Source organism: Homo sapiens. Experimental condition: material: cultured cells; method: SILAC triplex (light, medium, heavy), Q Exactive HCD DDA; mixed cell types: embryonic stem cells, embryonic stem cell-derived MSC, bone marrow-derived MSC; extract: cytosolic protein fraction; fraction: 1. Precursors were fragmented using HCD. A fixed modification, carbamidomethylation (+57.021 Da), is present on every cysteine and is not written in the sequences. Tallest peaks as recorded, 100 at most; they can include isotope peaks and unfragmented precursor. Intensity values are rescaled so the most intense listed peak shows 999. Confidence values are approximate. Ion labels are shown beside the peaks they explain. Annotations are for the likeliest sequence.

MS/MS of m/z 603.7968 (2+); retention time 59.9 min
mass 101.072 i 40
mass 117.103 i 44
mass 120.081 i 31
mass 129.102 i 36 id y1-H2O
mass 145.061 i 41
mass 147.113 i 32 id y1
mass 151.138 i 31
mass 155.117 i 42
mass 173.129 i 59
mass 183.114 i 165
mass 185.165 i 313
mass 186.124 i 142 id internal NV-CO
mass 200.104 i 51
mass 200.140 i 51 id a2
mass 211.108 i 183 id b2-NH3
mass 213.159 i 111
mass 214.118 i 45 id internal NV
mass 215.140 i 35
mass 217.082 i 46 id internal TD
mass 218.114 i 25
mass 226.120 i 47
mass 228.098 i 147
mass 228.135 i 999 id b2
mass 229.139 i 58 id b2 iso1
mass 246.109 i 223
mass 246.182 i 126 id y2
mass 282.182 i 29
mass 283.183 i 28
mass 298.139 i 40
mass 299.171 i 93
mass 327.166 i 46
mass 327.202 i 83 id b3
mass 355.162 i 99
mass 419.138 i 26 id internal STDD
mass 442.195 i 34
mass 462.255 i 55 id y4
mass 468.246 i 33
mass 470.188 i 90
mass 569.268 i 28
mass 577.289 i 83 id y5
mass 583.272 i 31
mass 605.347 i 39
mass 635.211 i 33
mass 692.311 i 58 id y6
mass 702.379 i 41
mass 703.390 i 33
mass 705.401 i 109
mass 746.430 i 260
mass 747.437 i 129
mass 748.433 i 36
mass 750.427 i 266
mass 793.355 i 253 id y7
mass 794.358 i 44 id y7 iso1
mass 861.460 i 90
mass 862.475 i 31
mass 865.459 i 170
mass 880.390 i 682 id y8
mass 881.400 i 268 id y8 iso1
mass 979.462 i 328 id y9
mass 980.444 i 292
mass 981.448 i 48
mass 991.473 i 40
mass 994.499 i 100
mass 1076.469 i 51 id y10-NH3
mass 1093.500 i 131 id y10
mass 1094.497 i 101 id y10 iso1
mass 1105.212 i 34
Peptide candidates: {"INVSTDDSEVK": "99%"}
PTMs: none; Elemental formula: C49H83N13O22; Bonds covered: 9 of 10; Species: Homo sapiens; Order taken from the database: S8-E9